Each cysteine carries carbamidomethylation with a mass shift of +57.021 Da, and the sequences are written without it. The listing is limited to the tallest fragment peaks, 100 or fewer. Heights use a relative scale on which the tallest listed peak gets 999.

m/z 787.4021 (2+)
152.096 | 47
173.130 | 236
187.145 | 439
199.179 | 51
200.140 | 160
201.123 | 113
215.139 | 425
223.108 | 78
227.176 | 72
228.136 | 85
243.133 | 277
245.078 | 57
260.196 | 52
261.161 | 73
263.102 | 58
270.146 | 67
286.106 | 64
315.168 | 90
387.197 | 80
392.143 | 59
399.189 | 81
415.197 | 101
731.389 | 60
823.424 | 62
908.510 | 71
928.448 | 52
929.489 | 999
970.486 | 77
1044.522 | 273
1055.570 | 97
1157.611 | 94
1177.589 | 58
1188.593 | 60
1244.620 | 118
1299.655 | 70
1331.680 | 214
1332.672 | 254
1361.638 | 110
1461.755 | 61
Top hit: IESSLDPTFYFVR [confident]
Calculated mass: 1572.7824 Da | Backbone bonds with an ion: 6 of 12
Explained peaks: 173.130 is int(SL-CO) | 201.123 is int(SL) | 215.139 is a(2) | 243.133 is b(2) | 399.189 is b(4)-H2O | 731.389 is y(5) | 929.489 is y(7) | 1044.522 is y(8) | 1157.611 is y(9) | 1244.620 is y(10) | 1331.680 is y(11)

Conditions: Recorded for this sample: organism: Plasmodium falciparum; strain: NF54; extract: streptavidin pull-down of biotinylated proteins; method: nanoLC-MS/MS Orbitrap Exploris 480 DDA positive mode. enzyme=trypsin. Acquired with HCD fragmentation.